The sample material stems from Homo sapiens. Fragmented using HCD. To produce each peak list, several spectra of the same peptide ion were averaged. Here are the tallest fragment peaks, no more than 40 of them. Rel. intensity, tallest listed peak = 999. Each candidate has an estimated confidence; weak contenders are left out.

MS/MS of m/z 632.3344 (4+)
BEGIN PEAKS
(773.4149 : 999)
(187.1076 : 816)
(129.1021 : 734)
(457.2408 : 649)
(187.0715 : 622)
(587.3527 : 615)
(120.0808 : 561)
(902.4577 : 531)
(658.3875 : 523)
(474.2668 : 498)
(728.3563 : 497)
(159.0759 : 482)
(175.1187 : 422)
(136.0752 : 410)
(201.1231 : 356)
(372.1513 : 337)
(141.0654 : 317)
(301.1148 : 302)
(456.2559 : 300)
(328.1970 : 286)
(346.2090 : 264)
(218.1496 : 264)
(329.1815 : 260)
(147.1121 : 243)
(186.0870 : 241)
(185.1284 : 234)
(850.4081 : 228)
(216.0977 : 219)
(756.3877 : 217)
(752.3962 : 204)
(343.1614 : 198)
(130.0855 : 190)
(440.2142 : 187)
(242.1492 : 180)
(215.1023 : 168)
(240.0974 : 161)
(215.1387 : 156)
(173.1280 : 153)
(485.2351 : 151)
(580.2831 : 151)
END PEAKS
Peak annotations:
mz,ion
129.10,y_1-H2O
130.09,y_1-NH3
147.11,y_1
159.08,a_2
185.13,internal-AL
186.09,internal-NA
187.07,b_2
201.12,y_2-NH3
218.15,y_2
242.15,internal-LQ
301.11,b_3
328.20,y_3-H2O
329.18,y_3-NH3
343.16,internal-LND
346.21,y_3
372.15,b_4
456.26,y_4-H2O
457.24,y_4-NH3
474.27,y_4
485.24,b_5
587.35,y_5
658.39,y_6
728.36,b_7
756.39,b_14++
773.41,y_7
902.46,y_8
Proposed peptides:
1) GENALKDAKNKLNDLEDALQQAK [0.99]
Modified residues: none | Molecular formula: C106H180N32O39 | Theoretical neutral mass: 2525.3085 Da | Bonds covered: 14 of 22 | Protein match: Keratin, type II cytoskeletal 1 (KRT1, P04264) | Order taken from the database: G1-E2, K6-D7, A8-D14